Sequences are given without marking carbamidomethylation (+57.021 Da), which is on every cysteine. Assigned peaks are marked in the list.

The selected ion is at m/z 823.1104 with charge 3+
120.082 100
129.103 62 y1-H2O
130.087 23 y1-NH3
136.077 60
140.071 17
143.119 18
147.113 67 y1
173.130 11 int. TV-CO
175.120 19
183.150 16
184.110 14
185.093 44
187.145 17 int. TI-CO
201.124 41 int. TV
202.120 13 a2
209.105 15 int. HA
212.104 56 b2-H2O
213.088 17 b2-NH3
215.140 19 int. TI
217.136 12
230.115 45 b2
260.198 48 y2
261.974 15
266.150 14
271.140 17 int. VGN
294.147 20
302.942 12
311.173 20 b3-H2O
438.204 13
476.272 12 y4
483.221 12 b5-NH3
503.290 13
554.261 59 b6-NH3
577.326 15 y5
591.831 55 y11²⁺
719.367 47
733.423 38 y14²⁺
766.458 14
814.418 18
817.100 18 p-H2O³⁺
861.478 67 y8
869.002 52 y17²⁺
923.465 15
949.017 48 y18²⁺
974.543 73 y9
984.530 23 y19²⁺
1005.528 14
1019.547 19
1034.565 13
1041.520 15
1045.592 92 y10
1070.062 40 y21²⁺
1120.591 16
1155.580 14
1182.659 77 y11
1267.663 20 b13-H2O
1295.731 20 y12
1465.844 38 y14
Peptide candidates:
1. QTVGNACGTIGLLHAIGNITSEIK: high, 99%
Calculated mass: 2466.2901 Da
Matched intensity: 68%
Cleavages seen: 15 of 23
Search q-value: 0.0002
Precursor neutral mass: 2466.309 Da

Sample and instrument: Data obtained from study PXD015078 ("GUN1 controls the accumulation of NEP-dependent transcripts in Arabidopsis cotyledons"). The material is from Arabidopsis thaliana. Proteins were proteolysed with trypsin. Note that the instrument was Q Exactive.